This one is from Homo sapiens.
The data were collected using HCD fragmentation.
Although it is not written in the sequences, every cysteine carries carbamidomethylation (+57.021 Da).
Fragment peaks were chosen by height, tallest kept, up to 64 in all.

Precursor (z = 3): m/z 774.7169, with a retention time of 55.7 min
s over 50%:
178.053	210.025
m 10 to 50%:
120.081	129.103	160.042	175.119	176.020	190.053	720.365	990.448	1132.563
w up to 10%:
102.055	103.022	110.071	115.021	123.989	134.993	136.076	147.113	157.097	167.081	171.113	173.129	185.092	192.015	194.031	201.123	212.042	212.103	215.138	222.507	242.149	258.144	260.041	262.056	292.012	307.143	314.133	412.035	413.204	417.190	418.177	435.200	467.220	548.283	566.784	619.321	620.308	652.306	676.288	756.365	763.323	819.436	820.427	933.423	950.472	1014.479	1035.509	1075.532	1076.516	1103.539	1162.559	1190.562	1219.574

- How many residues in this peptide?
  The peptide has 22 residues.

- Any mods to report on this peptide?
  Modifications to report: none.

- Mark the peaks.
  y1+ at 147.113, y2+ at 307.143, y3+ at 435.200, y4+ at 548.283, y5+ at 619.321, y6+ at 720.365, y7+ at 819.436, y9+ at 1035.509, y10+ at 1132.563, y10++ at 566.784, b6+ at 676.288, b7+ at 763.323, b9+ at 933.423, b9++ at 467.220, b10+ at 990.448, b11+ at 1103.539, b12+ at 1190.562, y1-H2O+ at 129.103, y3-H2O+ at 417.190, y3-NH3+ at 418.177, a11+ at 1075.532, a12+ at 1162.559, SLG internal at 258.144, PSE internal at 314.133, PSEV internal at 413.204, E immonium at 102.055

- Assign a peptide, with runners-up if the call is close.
  #1 RSESTDSLGGLSPSEVTAIQCK 0.99

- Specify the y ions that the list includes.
  y1, y2, y3, y4, y5, y6, y7, y9 and y10.

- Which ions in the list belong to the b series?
  b6, b7, b9, b10, b11 and b12.